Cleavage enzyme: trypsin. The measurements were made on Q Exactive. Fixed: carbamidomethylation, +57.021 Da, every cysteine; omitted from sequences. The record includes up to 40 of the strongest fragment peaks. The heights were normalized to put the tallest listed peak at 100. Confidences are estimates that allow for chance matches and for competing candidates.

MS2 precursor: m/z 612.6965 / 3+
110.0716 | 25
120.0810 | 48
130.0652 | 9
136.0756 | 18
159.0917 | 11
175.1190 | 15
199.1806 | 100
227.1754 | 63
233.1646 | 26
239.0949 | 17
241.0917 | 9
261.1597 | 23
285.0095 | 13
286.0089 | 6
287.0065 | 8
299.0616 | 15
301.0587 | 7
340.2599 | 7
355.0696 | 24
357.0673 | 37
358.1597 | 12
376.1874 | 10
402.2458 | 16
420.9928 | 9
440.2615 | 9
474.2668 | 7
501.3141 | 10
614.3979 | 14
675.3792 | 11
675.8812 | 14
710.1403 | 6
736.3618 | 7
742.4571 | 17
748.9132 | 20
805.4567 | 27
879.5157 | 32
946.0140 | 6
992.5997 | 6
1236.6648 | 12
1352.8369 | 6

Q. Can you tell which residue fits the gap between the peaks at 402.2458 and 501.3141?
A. Delta = 99.0683; match: valine (V) (residue mass 99.0684).

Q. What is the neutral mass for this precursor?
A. 1835.068 Da [(m/z − 1.00728) × 3].

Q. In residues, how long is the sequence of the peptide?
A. The peptide has 16 residues.

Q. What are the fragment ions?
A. 175.1190 (y1), 402.2458 (y4), 501.3141 (y5), 614.3979 (y6), 742.4571 (y7), 879.5157 (y8), 440.2615 (y8(2+)), 992.5997 (y9), 1236.6648 (y11), 675.3792 (y12(2+)), 748.9132 (y13(2+)), 805.4567 (y14(2+)), 227.1754 (b2), 340.2599 (b3), 199.1806 (a2), 233.1646 (LF-28 internal), 261.1597 (LF internal), 358.1597 (IDE internal), 376.1874 (FID internal), 110.0716 (H immonium), 120.0810 (F immonium), 675.8812 (y12(2+) M+1)

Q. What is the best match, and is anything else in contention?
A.
#1 IILFIDEIHQIVGLGR [near certain, 99%]